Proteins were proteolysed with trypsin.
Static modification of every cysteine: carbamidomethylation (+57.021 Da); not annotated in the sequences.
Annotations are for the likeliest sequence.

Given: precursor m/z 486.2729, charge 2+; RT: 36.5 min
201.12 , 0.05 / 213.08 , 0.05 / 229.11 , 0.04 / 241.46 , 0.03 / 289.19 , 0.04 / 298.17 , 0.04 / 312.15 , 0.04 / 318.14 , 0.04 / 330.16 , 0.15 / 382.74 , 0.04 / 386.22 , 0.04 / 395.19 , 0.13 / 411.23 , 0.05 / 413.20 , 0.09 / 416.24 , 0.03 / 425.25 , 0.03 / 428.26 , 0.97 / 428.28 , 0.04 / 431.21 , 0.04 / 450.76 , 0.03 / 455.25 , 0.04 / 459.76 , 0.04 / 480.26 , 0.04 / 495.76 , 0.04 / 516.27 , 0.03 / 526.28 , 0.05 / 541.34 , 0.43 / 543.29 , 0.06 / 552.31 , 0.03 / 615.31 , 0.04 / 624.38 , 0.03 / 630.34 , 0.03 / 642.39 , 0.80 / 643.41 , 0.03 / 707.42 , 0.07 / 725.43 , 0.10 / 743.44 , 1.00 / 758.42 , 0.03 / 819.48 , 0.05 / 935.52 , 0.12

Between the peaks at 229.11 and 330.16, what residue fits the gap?
A gap of 101.05 fits threonine (T), residue mass 101.05.

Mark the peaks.
- y(4), 428.26
- y(5) +L, 541.34
- y(6) +T, 642.39
- y(7) +T, 743.44
- b(2) +DL, 229.11
- b(3) +T, 330.16
- b(4) +T, 431.21
- y(4)-17, 411.23
- y(6)-18, 624.38
- y(7)-18, 725.43
- b(3)-18, 312.15
- b(4)-18, 413.20
- b(5)-18, 526.28
- a(2), 201.12

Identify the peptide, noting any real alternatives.
DLTTLPVGR
Confidence in the match: very high, 98%
Competing matches: none found

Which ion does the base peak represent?
m/z 743.44 is identified as y(7), representing the last 7 residues (TTLPVGR), charge 1+.